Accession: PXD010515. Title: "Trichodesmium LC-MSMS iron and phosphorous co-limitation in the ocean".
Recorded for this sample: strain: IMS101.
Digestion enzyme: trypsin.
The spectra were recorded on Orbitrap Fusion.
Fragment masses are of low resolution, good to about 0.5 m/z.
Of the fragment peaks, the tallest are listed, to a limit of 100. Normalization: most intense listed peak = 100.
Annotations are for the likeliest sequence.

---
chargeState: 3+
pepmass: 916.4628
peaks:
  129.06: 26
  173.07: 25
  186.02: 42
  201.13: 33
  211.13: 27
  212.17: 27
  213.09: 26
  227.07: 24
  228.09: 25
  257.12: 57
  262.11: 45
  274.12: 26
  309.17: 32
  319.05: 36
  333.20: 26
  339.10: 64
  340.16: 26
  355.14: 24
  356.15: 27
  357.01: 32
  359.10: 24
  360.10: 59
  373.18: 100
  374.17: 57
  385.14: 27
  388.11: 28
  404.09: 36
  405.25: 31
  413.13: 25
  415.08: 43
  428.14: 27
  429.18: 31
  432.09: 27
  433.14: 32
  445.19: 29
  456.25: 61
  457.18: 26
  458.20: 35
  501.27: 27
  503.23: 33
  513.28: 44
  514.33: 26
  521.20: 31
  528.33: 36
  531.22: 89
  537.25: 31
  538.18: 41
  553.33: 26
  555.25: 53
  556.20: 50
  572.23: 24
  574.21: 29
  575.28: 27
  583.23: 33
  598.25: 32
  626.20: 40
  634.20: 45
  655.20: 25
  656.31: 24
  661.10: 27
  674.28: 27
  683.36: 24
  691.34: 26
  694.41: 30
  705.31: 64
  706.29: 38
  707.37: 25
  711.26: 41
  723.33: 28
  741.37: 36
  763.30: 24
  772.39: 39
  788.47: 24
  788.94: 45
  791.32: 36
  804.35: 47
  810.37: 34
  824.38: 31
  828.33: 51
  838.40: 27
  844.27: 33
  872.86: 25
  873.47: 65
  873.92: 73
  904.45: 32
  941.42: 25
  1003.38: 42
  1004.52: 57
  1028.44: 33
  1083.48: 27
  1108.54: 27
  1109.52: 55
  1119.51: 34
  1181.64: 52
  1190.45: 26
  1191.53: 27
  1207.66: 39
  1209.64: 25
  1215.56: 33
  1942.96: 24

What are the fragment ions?
373.18 [y(3) +PEK], 634.20 [y(5) +NF], 705.31 [y(6) +A], 804.35 [y(7) +V], 1004.52 [y(9) +SL], 1119.51 [y(10) +D], 1190.45 [y(11) +A], 824.38 [y(15)++], 1109.52 [y(20)++], 1215.56 [y(22)++ +LV], 262.11 [b(2) +TC(+57.02)], 319.05 [b(3) +G], 432.09 [b(4) +L], 531.22 [b(5) +V], 129.06 [y(1)-H2O], 355.14 [y(3)-H2O], 356.15 [y(3)-NH3], 1083.48 [b(10)-NH3], 872.86 [y(16)++ or b(16)++], 1003.38 [b(9) or y(18)++], 706.29 [y(6) iso1]

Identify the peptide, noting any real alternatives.
TC(+57.02)GLVPDFIPPNFVADSLVANFPEK, probability 0.99

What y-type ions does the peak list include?
y3, y5, y6, y7, y9, y10, y11, y15, y20 and y22.

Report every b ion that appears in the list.
b2, b3, b4 and b5.